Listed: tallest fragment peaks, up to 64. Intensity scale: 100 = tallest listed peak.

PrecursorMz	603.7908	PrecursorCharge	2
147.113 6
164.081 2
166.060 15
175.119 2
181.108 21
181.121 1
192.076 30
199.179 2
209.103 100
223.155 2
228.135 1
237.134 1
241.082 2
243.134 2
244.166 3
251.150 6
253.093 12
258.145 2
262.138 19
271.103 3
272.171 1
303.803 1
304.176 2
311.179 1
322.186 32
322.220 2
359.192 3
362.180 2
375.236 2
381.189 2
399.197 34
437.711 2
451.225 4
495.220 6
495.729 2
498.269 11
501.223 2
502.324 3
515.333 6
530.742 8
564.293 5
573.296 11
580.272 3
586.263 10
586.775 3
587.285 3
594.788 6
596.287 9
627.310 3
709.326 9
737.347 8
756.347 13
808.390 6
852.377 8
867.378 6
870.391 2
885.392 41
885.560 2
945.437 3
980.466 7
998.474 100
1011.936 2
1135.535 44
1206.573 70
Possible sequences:
1) AHLEEEVHDK - 99%
PTMs: none | Molecular formula: C51H79N15O19 | Calculated monoisotopic mass: 1205.5677 Da | Intensity explained: 79% | Bond coverage: 9 of 9 | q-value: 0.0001 | Protein match: Serine/threonine-protein kinase/endoribonuclease IRE2 (ERN2, Q76MJ5) | Peptide ends: one end was not made by the enzyme | Residues whose order the peaks leave open: none
Peak identities: 147.113 [y1 +K]; 262.138 [y2 +D]; 399.197 [y3 +H]; 498.269 [y4 +V]; 627.310 [y5 +E]; 756.347 [y6 +E]; 885.392 [y7 +E]; 998.474 [y8 +L]; 1135.535 [y9 +H]; 209.103 [b2 +AH]; 322.186 [b3 +L]; 451.225 [b4 +E]; 580.272 [b5 +E]; 709.326 [b6 +E]; 808.390 [b7 +V]; 945.437 [b8 +H]; 530.742 [b9(2+) +D]; 381.189 [y3-18]; 867.378 [y7-18]; 980.466 [y8-18]; 304.176 [b3-18]; 181.108 [a2]; 594.788 [precursor-18(2+)]; 1206.573 [precursor]; 223.155 [HL-28 internal]; 237.134 [VH internal]; 243.134 [LE internal]; 251.150 [HL internal]; 253.093 [HD internal]; 495.220 [EEVH internal]

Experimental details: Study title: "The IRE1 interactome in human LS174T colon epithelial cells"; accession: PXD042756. Origin (species): Homo sapiens. Affinity purification mass spectrometry in LS174T colon epithelial cells compared interaction partners of FLAG-tagged IRE1beta and IRE1alpha against empty-vector control cells. Transgene expression was induced with doxycycline, with three pulldown repeats per condition. Sample details: strain: LS174T; material: colon epithelial cell line. Proteins were proteolysed with trypsin. MS used: Q Exactive. Fragments with a clear isotope pattern were recalculated as singly charged ions.